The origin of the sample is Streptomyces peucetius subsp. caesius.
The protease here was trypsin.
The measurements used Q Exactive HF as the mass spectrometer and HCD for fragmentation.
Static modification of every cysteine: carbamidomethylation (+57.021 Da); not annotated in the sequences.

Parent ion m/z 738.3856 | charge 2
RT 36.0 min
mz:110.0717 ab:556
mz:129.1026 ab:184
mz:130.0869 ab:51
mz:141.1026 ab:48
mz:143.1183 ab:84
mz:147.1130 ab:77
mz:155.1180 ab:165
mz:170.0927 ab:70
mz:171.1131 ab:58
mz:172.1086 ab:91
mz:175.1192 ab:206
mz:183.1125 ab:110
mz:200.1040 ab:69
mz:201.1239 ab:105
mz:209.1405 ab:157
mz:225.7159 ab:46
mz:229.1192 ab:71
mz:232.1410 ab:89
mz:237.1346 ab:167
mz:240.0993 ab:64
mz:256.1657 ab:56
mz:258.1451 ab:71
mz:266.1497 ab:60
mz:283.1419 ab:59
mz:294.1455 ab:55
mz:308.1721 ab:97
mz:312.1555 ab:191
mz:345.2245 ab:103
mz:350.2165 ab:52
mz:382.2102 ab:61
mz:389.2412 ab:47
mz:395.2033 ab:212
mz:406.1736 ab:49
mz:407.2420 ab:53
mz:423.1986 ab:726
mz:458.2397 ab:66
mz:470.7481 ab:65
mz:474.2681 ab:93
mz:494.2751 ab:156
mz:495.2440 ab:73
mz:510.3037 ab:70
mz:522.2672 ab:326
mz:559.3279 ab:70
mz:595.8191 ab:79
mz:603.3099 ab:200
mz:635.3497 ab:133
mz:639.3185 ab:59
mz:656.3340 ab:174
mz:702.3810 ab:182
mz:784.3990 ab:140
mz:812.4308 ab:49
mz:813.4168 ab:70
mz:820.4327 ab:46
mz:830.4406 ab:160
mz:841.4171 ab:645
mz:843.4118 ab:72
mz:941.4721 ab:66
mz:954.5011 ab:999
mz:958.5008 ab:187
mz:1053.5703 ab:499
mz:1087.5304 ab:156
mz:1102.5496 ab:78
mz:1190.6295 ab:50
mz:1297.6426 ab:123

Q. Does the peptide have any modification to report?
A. No, nothing to report.

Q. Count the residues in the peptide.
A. It contains 15 residues.

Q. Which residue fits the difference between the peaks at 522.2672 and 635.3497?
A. Peak-to-peak difference 113.0825; matches leucine or isoleucine (L/I), residue mass 113.0841.

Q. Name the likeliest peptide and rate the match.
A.
* DGLHVLGGAPTGPER (prob. 0.99)

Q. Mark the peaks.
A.
110.0717: Imm-H
143.1183: internal-GL-CO
171.1131: internal-GL
175.1192: y1
209.1405: internal-HV-CO
237.1346: internal-HV
258.1451: a3
283.1419: internal-GGAP
308.1721: internal-GLH
350.2165: internal-LHV
395.2033: a4
407.2420: internal-GLHV
423.1986: b4
458.2397: y4
494.2751: a5
522.2672: b5
595.8191: y12^2
635.3497: b6
656.3340: y6
784.3990: y8
820.4327: b9
841.4171: y9
954.5011: y10
1053.5703: y11
1190.6295: y12

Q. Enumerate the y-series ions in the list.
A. y1, y4, y6, y8, y9, y10, y11 and y12.

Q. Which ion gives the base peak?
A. The signal at m/z 954.5011 corresponds to y10, namely the last 10 residues (LGGAPTGPER), charge 1+.

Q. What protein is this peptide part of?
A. Cobaltochelatase subunit CobN (cobN, A0ABY6I545), residues 680 to 694.